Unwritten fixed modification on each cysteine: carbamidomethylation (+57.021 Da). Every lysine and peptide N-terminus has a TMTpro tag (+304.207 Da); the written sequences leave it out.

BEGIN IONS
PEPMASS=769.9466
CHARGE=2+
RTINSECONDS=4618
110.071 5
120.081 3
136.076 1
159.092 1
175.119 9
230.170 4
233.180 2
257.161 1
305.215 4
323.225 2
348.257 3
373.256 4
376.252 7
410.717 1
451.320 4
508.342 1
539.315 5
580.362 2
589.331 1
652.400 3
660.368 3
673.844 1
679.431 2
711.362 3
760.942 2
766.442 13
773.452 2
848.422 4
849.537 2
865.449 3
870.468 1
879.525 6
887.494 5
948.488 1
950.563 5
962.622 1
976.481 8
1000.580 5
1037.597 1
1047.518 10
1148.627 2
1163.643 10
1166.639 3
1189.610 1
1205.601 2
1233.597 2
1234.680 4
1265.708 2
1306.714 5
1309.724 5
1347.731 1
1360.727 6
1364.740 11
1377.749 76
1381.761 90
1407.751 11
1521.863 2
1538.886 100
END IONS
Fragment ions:
175.119,y1 +R
373.256,y3 +VV
589.331,y5 +SE
660.368,y6 +A
773.452,y7 +I
887.494,y8 +N
1000.580,y9 +L
1163.643,y10 +Y
376.252,b1 +A
539.315,b2 +Y
652.400,b3 +L
766.442,b4 +N
879.525,b5 +I
950.563,b6 +A
1037.597,b7 +S
1166.639,b8 +E
1265.708,b9 +V
257.161,y2-17
870.468,y8-17
1148.627,b8-18
348.257,a1
760.942,p-18^2
1538.886,p
136.076,immonium Y
305.215,tag ion
Peptide call: AYLNIASEVVR [99%]
Modifications: only the fixed ones
Elemental formula: C63[13C]7H116N16[15N]2O20
Monoisotopic mass: 1537.8789 Da
Precursor mass error: -0.2 ppm
Matched intensity: 42%
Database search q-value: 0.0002
Protein: NUBP iron-sulfur cluster assembly factor like (Nubpl, A0A8I6ARC8)
Residues: 302-312
Observed mass: 1537.879 Da

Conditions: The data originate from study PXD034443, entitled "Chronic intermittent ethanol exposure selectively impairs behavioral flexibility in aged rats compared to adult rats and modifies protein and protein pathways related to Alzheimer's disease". Species of origin: Rattus norvegicus. Sample details: material: hippocampus; time: aged (70 weeks old at start); tmt mix: ethanol gavage and water gavage rats; fraction: 8. The proteins were cleaved with trypsin. Measurements were performed with Q Exactive HF as the instrument.